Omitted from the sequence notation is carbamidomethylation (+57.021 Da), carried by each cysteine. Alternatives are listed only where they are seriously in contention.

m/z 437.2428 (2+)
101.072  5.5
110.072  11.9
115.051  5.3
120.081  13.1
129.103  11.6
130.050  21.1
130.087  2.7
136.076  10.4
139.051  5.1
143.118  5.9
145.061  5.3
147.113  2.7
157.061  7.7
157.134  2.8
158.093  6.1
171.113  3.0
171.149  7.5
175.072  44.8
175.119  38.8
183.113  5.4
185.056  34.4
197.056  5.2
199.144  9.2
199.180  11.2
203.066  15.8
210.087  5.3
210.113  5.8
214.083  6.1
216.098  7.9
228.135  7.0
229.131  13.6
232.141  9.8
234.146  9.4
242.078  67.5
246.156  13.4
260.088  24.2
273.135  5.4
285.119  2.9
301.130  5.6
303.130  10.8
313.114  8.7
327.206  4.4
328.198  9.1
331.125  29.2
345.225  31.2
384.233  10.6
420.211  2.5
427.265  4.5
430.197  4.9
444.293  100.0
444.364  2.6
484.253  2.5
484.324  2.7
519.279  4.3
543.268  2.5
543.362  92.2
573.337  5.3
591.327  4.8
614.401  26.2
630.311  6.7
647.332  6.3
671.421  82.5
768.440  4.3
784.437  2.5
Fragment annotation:
175.119	y1 +R
246.156	y2 +A
345.225	y3 +V
444.293	y4 +V
543.362	y5 +V
614.401	y6 +A
671.421	y7 +G
203.066	b2 +DS
260.088	b3 +G
331.125	b4 +A
430.197	b5 +V
158.093	y1-NH3
229.131	y2-NH3
328.198	y3-NH3
427.265	y4-NH3
185.056	b2-H2O
242.078	b3-H2O
313.114	b4-H2O
175.072	a2
303.130	a4
143.118	internal AV-CO
145.061	internal SG
171.113	internal AV
171.149	internal VV-CO
199.144	internal VV
216.098	internal SGA
228.135	internal GAV
327.206	internal GAVV
Sequence: DSGAVVVAR
Assignment confidence: 0.99
Chemical formula: C36H64N12O13 | Theoretical neutral mass: 872.4716 Da | Explained intensity: 76% | Cleavages seen: 7 of 8 | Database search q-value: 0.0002 | Protein: DNA-directed RNA polymerase subunit beta (rpoB, Q18CF1) | Organism: Clostridioides difficile | Order taken from the database: D1-S2

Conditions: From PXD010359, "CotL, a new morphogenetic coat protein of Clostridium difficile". The sample under study is from Clostridioides difficile 630. Sample conditions: strain: 630; material: spores; extract: total spore proteins, urea 8 M. The peptides result from digestion with trypsin. Instrument: Q Exactive HF, HCD.